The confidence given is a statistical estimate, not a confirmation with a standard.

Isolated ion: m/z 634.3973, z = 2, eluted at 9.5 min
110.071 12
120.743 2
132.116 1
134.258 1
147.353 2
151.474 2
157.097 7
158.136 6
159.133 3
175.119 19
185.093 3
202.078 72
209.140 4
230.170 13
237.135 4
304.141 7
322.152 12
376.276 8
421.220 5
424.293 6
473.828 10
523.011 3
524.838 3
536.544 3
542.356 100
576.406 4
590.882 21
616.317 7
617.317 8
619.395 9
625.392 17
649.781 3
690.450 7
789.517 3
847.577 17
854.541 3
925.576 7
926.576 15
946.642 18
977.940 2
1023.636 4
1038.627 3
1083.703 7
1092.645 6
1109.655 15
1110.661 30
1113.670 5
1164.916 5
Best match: SPHVNK[TMT6plex]K[TMT6plex]
ID confidence: 98%
Alternative assignments: none close
Molecular formula: C51[13C]8H100N14[15N]2O14 | Precursor error: -1.1 ppm | Explained intensity: 50% | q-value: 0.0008 | Source protein: Small ribosomal subunit protein uS10 (rpsJ, A0A0N0ZUR8) | Residues the ladder does not order: N5-K6
Peak labels:
Imm-H: 110.071
a2+: 157.097
b2+: 185.093
int HV-CO: 209.140
cleaved tag: 230.170
int HV: 237.135
b3-H2O+: 304.141
b3+: 322.152
y1+: 376.276
b4+: 421.220
y4++: 473.828
y5++: 542.356
y6++: 590.882
prec-H2O++: 625.392
y3+: 847.577
y4+: 946.642
y5+: 1083.703

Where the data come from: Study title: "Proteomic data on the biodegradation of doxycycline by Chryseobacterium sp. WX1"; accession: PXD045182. Sample: Chryseobacterium sp. P567. Recorded for this sample: strain: WX1; material: cells; time: 24 h; medium: doxycycline degradation medium. The peptides result from digestion with trypsin. Data were collected with HCD fragmentation on Orbitrap Exploris 480.